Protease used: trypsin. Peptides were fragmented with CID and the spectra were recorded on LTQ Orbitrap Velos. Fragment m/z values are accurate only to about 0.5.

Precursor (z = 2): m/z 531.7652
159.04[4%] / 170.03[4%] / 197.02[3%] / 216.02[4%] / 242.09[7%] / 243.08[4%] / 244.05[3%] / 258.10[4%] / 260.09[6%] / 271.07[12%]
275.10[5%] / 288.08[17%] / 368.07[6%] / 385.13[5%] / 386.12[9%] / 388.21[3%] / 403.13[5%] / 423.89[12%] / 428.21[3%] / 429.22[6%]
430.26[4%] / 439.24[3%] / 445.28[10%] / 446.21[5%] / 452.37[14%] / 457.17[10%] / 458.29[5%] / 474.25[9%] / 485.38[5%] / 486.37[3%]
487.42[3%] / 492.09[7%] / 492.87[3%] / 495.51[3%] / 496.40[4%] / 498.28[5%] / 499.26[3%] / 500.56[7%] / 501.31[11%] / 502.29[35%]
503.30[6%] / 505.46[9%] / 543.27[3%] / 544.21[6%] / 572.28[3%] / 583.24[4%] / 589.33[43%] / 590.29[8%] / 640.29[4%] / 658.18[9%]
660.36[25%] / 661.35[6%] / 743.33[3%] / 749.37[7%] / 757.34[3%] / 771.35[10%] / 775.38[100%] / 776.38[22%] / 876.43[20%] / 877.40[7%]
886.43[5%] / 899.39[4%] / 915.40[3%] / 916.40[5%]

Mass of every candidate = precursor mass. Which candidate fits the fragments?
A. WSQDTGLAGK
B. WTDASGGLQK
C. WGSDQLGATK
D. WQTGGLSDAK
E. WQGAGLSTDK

Answer B: WTDASGGLQK.

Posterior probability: 0.99
Ions assigned:
y2-NH3: 258.10
a2: 260.09
b2-NH3: 271.07
y2: 275.10
b2: 288.08
b3-H2O: 385.13
b3-NH3: 386.12
y3: 388.21
b3: 403.13
y4-NH3: 428.21
y4: 445.28
b4-NH3: 457.17
b4: 474.25
y5: 502.29
y5 iso1: 503.30
b5-H2O: 543.27
y6-NH3: 572.28
y6: 589.33
y6 iso1: 590.29
y7: 660.36
y7 iso1: 661.35
y8-H2O: 757.34
y8: 775.38
y8 iso1: 776.38
y9: 876.43
y9 iso1: 877.40
b9-NH3: 899.39
b9: 916.40